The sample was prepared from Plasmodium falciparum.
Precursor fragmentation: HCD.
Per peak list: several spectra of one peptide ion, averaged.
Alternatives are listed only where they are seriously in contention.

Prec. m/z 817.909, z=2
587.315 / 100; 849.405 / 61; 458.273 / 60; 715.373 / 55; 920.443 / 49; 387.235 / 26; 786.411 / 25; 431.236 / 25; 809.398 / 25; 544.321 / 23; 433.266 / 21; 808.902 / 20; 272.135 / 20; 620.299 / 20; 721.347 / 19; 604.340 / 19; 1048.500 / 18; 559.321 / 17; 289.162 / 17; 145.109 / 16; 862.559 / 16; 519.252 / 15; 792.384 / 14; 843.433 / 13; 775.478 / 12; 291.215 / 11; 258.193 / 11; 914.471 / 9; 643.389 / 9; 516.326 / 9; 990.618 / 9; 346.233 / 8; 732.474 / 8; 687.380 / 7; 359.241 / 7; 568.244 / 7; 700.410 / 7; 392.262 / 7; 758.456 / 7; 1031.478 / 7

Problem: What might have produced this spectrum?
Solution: [iTRAQ4plex]-LEAEQAGATTTENR - near certain, 99%

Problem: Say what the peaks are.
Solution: 145.109 cleaved tag, 258.193 b1, 272.135 y2-NH3, 289.162 y2, 359.241 a2, 387.235 b2, 458.273 b3, 519.252 y4, 559.321 a4, 587.315 b4, 620.299 y5, 687.380 a5, 715.373 b5, 721.347 y6, 786.411 b6, 792.384 y7, 808.902 parent-H2O^2, 809.398 parent-NH3^2, 843.433 b7, 849.405 y8, 914.471 b8, 920.443 y9, 1031.478 y10-NH3, 1048.500 y10

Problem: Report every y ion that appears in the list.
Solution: y2, y4, y5, y6, y7, y8, y9 and y10.

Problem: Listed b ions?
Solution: b1, b2, b3, b4, b5, b6, b7 and b8.

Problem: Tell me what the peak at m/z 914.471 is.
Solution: The ion observed at m/z 914.471 is b8. It represents the first 8 residues (LEAEQAGA), charge 1+.